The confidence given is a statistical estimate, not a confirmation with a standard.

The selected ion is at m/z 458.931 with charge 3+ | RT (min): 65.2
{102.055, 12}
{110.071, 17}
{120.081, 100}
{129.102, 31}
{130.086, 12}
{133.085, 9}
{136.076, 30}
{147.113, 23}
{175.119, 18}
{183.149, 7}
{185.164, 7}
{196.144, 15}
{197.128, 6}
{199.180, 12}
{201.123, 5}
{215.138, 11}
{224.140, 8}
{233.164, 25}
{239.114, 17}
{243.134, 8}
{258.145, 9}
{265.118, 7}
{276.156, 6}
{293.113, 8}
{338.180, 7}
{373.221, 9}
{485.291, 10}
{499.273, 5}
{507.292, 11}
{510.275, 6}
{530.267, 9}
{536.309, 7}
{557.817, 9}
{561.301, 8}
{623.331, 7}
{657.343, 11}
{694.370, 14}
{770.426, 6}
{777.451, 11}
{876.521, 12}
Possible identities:
* FITHVIQFIEK (high, 99%)
Formula: C67H103N15O16; Theoretical neutral mass: 1373.7707 Da; Matched intensity: 61%; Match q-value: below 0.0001
Fragment ions:
{102.055, 12} [immonium E]
{110.071, 17} [immonium H]
{120.081, 100} [immonium F]
{129.102, 31} [y1-H2O+]
{130.086, 12} [y1-NH3+]
{133.085, 9} [unassigned]
{136.076, 30} [unassigned]
{147.113, 23} [y1+]
{175.119, 18} [unassigned]
{183.149, 7} [unassigned]
{185.164, 7} [unassigned]
{196.144, 15} [unassigned]
{197.128, 6} [internal-IT-H2O]
{199.180, 12} [unassigned]
{201.123, 5} [unassigned]
{215.138, 11} [internal-IT]
{224.140, 8} [unassigned]
{233.164, 25} [a2+]
{239.114, 17} [internal-TH]
{243.134, 8} [internal-IE]
{258.145, 9} [y2-H2O+]
{265.118, 7} [unassigned]
{276.156, 6} [y2+]
{293.113, 8} [unassigned]
{338.180, 7} [unassigned]
{373.221, 9} [unassigned]
{485.291, 10} [unassigned]
{499.273, 5} [b4+]
{507.292, 11} [y8++]
{510.275, 6} [unassigned]
{530.267, 9} [unassigned]
{536.309, 7} [y4+]
{557.817, 9} [y9++]
{561.301, 8} [unassigned]
{623.331, 7} [unassigned]
{657.343, 11} [unassigned]
{694.370, 14} [unassigned]
{770.426, 6} [unassigned]
{777.451, 11} [y6+]
{876.521, 12} [y7+]

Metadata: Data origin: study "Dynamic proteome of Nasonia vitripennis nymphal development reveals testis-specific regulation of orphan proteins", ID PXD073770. The sample comes from Nasonia vitripennis. The proteins underwent trypsin digestion. MS used: Q Exactive HF.